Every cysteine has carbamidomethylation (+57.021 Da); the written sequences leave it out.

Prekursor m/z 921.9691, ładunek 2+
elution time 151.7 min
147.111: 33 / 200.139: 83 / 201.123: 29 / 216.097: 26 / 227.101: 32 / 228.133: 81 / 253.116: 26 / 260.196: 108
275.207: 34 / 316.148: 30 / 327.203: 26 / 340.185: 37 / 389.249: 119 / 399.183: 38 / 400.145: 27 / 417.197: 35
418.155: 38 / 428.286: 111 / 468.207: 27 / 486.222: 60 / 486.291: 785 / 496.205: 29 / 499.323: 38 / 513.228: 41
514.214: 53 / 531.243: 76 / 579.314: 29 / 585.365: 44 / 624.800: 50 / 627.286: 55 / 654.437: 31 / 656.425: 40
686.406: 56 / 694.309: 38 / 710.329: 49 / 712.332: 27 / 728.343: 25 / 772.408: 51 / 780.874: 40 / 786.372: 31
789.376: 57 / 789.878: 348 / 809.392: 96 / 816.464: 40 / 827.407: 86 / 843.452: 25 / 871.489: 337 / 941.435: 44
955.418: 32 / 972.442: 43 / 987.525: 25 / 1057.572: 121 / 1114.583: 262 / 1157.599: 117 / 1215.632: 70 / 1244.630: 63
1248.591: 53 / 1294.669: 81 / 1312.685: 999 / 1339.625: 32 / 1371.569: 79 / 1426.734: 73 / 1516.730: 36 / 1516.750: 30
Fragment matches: y_1 +K 147.111; y_2 +L 260.196; y_4 +PE 486.291; y_5 +V 585.365; y_6 +T 686.406; y_8 +GQ 871.489; y_9 +W 1057.572; y_10 +G 1114.583; y_11 +T 1215.632; y_12 +P 1312.685; y_13 +N 1426.734; b_2 +IS 201.123; b_3 +D 316.148; b_4 +T 417.197; b_5 +N 531.243; b_8 +PTG 786.372; b_9 +W 972.442; y_12-H2O 1294.669; b_4-H2O 399.183; b_5-H2O 513.228; b_5-NH3 514.214; b_9-NH3 955.418; b_13-H2O 1339.625; internal TN 216.097; internal PE 227.101; internal PEL 340.185; internal SDTN 418.155; internal PTGWGQ 627.286
Sequence: ISDTNPTGWGQTVPELK
Certainty: 99%
Molecular formula: C81H127N21O28
Calculated mass: 1841.9159 Da
Share of listed intensity explained: 63%
Residues the ladder does not order: I1-S2, G10-Q11, P14-E15

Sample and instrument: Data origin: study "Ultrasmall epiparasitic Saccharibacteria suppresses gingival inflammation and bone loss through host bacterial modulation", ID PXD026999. The biological source of the sample is Schaalia odontolytica. Conditions of this sample: material: cell wall; medium: brain heart infusion (BHI) broth; time: 24 h growth; extract: mutanolysin-released cell wall proteins. Proteolytic enzyme: trypsin. MS instrument: Orbitrap Fusion.